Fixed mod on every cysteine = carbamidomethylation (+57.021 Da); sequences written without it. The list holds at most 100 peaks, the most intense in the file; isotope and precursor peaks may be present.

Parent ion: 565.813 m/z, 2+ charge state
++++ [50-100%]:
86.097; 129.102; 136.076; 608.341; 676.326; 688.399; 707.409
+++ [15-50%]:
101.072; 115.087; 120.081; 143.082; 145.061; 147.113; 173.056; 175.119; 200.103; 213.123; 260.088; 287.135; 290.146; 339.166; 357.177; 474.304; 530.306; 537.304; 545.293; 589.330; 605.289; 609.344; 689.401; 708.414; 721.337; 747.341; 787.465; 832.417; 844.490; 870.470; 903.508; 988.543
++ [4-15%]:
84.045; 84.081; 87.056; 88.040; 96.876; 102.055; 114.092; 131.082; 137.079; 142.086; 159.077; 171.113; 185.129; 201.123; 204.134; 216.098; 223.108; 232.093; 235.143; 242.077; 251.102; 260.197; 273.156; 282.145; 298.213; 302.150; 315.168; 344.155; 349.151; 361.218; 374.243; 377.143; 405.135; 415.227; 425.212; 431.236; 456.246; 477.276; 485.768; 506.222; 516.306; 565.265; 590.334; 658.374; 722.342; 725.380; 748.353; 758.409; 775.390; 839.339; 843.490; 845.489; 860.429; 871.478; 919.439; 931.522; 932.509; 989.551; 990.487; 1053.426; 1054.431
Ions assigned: 175.119 -> y1 +R, 361.218 -> y3 +SV, 474.304 -> y4 +L, 589.330 -> y5 +D, 688.399 -> y6 +V, 787.465 -> y7 +V, 844.490 -> y8 +G, 931.522 -> y9 +S, 988.543 -> y10 +G, 143.082 -> b2 +AA, 200.103 -> b3 +G, 287.135 -> b4 +S, 344.155 -> b5 +G, 485.768 -> y10-H2O 2+, 425.212 -> b6-H2O, 115.087 -> a2, 216.098 -> int AGS, 86.097 -> Imm-L/I, 88.040 -> Imm-D, 590.334 -> y5 13C, 689.401 -> y6 13C, 845.489 -> y8 13C, 989.551 -> y10 13C
Match: AAGSGVVDLSVR
Estimated confidence: firm
Runners-up: none
Neutral mass: 1129.611 Da
Another precursor seems to contribute: DGSYVAYNLK/2 at m/z 565.28, with 147.113 -> y1, 173.056 -> b2, 260.088 -> b3, 260.197 -> y2, 374.243 -> y3, 537.304 -> y4, 608.341 -> y5, 707.409 -> y6, 870.470 -> y7

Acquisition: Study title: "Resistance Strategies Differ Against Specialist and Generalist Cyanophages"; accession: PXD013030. Conditions of this sample: organism: Synechococcus; treatment: cyanophage infection. Protein cleavage by trypsin. Data were collected with HCD fragmentation on Q Exactive.